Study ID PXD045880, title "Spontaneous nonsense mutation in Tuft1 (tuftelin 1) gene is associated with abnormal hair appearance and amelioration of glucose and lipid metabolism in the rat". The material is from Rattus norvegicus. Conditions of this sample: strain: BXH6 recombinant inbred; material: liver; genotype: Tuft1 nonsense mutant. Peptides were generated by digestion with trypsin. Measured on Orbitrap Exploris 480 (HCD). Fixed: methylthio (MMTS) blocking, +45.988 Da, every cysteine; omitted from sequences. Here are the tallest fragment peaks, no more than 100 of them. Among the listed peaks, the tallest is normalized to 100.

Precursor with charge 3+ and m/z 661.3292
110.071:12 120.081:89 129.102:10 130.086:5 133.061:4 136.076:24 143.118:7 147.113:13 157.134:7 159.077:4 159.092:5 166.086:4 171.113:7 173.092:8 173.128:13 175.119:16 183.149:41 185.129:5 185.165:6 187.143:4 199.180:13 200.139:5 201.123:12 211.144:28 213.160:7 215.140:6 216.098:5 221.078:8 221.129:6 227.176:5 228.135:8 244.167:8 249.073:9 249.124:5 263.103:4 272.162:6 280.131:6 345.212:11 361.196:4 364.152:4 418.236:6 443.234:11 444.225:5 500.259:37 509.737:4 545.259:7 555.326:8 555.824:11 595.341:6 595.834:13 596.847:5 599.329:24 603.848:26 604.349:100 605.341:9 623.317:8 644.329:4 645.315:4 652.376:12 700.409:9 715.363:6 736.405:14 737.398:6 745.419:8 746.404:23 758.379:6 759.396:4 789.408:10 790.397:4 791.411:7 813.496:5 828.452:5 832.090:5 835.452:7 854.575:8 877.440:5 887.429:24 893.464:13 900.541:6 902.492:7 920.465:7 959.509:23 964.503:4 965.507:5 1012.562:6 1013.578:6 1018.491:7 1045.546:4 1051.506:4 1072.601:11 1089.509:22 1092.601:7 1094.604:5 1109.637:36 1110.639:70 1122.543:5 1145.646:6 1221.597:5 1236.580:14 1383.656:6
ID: RLDMELEMAFFVGPGNR [almost certain]
Modified residues: none
Elemental formula: C87H136N24O25S2
Calculated mass: 1980.9550 Da
Explained intensity: 27%
Bond coverage: 10 of 16
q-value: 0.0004
Observed mass: 1980.966 Da
Order taken from the database: R1-E5, P14-N16
Interpreted peaks:
y_1: 175.119
y_4: 443.234
y_5: 500.259
y_6: 599.329
y_7: 746.404
y_8: 893.464
y_9: 964.503
b_5: 645.315
b_6: 758.379
b_7: 887.429
b_7++: 444.225
b_8++: 509.737
b_9: 1089.509
b_9++: 545.259
b_10: 1236.580
b_11: 1383.656
imm F: 120.081
y_9 iso1: 965.507